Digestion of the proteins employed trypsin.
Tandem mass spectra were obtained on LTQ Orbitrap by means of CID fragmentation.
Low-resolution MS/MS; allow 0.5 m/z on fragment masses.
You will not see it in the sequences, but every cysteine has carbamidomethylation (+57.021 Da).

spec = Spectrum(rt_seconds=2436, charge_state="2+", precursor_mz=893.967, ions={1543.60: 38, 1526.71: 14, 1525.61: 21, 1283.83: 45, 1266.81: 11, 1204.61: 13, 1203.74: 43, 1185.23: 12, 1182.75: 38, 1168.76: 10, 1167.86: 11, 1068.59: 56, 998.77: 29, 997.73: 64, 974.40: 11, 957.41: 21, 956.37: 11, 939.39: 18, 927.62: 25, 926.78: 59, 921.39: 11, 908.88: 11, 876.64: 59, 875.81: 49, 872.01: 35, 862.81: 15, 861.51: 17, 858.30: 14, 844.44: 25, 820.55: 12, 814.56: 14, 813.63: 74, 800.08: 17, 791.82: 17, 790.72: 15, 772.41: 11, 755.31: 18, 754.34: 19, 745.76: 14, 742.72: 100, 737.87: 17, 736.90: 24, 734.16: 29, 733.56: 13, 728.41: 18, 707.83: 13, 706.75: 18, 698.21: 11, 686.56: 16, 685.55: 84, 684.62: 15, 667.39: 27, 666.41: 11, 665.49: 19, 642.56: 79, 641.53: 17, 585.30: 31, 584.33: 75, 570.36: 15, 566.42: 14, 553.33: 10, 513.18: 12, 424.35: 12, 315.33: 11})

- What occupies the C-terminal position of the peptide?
  Lysine (K).

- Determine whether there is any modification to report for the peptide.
  No, none to report.

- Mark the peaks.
  y3 315.33, y6 584.33, y7 685.55, y8 813.63, y9 926.78, y10 997.73, y11 1068.59, y12 1182.75, y13 1283.83, y13++ 642.56, y15++ 742.72, y16++ 800.08, b9 861.51, b10 974.40, b12 1203.74, y6-H2O 566.42, y7-H2O 667.39, y13-NH3 1266.81, b8-H2O 772.41, b9-NH3 844.44, b10-NH3 957.41, y6 13C 585.30, y7 13C 686.56, y8 13C 814.56, y9 13C 927.62, y10 13C 998.77, b12 13C 1204.61

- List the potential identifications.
  STDAETNAALKTPATAPK
Confidence in the match: confident

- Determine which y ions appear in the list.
  y3, y6, y7, y8, y9, y10, y11, y12, y13, y15 and y16.

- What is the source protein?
  NADH-quinone oxidoreductase subunit E (GFL91_24400, A0A4R0BSA0, Rhizobium leguminosarum), residues 238 to 255; the same sequence is also encoded elsewhere (other genes: 1).